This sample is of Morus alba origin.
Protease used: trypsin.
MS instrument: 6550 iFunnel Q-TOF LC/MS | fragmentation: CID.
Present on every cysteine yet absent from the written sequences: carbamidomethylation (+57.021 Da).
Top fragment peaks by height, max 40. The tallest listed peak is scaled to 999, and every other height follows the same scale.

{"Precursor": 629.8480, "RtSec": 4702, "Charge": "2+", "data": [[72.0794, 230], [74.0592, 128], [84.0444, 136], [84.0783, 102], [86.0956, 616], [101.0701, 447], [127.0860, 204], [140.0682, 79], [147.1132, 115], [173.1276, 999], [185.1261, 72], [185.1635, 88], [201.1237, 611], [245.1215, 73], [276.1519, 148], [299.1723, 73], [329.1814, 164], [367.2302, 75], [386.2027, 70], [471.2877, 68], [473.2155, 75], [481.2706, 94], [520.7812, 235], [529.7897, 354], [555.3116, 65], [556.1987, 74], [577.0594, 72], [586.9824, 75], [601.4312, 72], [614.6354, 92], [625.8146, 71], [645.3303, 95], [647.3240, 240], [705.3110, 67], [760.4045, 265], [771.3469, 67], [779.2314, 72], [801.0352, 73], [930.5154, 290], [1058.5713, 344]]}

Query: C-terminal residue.
Lysine [K].

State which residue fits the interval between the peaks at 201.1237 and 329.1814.
A difference of 128.0577 is observed; it matches glutamine (Q), residue mass 128.0586.

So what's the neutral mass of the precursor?
Result 1257.681 Da; calc: (m/z − 1.00728) × 2.

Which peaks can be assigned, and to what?
173.1276 -> a2; 86.0956 -> imm(L/I); 201.1237 -> b2; 101.0701 -> imm(Q); 529.7897 -> y9^2; 1058.5713 -> y9; 930.5154 -> y8; 760.4045 -> y6; 647.3240 -> y5; 520.7812 -> y9-H2O^2; 72.0794 -> imm(V); 329.1814 -> b3; 276.1519 -> y2; 84.0444 -> imm(E-H2O); 74.0592 -> a1; 147.1132 -> y1; 481.2706 -> b5-H2O; 299.1723 -> internal QGL; 386.2027 -> b4

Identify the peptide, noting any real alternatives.
TVQGLIEELEK [firm]

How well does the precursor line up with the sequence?
Theoretical m/z = 629.8481, thus error = -0.1 ppm.

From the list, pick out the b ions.
b2, b3 and b4.

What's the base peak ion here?
Peak at m/z 173.1276, assigned a2: the first 2 residues (TV), charge 1+, minus CO.

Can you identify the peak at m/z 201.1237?
m/z 201.1237 is identified as b2, representing the first 2 residues (TV), charge 1+.